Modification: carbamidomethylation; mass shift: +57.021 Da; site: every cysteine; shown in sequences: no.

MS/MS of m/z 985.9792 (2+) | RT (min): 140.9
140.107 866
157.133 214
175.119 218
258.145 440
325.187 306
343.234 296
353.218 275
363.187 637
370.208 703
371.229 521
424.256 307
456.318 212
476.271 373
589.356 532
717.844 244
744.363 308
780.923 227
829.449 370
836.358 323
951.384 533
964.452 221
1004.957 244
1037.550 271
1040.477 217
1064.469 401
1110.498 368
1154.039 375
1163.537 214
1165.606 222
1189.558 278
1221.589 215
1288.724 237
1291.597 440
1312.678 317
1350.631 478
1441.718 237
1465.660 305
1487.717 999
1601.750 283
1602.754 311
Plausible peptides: {"GQK(prop)CEFQDAYVLLSEK": "90%"}
Mods: propionylation on K3
Elemental formula: C87H135N21O29S
Intensity explained: 30%
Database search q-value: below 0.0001
Protein: 60 kDa heat shock protein, mitochondrial (HSPD1, P10809)
Precursor neutral mass: 1969.944 Da
Stretches of unproven order: G1-K3, D8-V11, S14-K16
Identified fragments: {"y2-H2O+": 258.145, "y3+": 363.187, "b3+": 370.208, "y4+": 476.271, "y5+": 589.356, "y9+": 1037.550, "y10+": 1165.606, "y11+": 1312.678, "y12+": 1441.718, "y13+": 1601.750, "y13+ isotope": 1602.754}

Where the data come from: Organisms in this study: Escherichia coli and Homo sapiens. Experimental condition: strain: A549; material: cells; treatment: 4% formaldehyde fixation; dose: 1 mM labeling reagent; time: 30 min labeling; medium: Ham's F-12K with 10% FBS. Digestion protease: trypsin. Peptides were fragmented with HCD and the spectra were recorded on Orbitrap Eclipse.